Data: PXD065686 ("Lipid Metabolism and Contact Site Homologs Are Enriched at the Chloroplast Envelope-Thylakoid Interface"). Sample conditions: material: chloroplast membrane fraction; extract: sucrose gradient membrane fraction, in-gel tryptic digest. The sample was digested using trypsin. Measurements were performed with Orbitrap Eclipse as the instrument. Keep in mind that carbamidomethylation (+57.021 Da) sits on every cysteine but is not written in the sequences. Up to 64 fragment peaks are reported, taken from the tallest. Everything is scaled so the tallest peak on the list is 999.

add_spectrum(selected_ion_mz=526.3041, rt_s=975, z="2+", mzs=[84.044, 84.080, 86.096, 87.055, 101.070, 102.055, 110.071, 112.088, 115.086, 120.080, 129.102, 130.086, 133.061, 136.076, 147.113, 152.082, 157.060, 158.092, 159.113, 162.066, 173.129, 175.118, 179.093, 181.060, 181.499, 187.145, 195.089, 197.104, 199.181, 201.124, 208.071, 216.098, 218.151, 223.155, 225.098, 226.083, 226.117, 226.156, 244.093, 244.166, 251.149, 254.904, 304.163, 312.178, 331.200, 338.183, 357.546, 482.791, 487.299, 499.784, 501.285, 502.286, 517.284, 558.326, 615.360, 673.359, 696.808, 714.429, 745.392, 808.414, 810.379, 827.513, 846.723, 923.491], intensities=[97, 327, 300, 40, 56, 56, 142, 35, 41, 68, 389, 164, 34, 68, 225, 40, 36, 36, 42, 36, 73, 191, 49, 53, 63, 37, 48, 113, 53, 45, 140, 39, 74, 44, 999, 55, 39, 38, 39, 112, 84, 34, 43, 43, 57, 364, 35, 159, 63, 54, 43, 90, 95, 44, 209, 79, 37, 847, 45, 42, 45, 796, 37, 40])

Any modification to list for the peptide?
No modifications to list.

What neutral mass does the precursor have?
The neutral mass is 1050.594 Da, from (m/z − 1.00728) × 2.

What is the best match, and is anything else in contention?
SHIVQQAIR
Assignment confidence: 99%
Runners-up: n/a

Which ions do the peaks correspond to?
84.044 → Q-NH3 immonium
86.096 → L/I immonium
101.070 → Q immonium
110.071 → H immonium
112.088 → R-NH3 immonium
158.092 → y1-NH3
175.118 → y1
197.104 → a2
223.155 → int. HI-CO
225.098 → b2
251.149 → int. HI
338.183 → b3
482.791 → y8++
487.299 → y4
615.360 → y5
714.429 → y6
827.513 → y7

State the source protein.
AIG1-type G domain-containing protein (KIW84_050072, A0A9D4WIU8, Pisum sativum), residues 677 to 685.

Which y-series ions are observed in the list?
y1, y4, y5, y6, y7 and y8.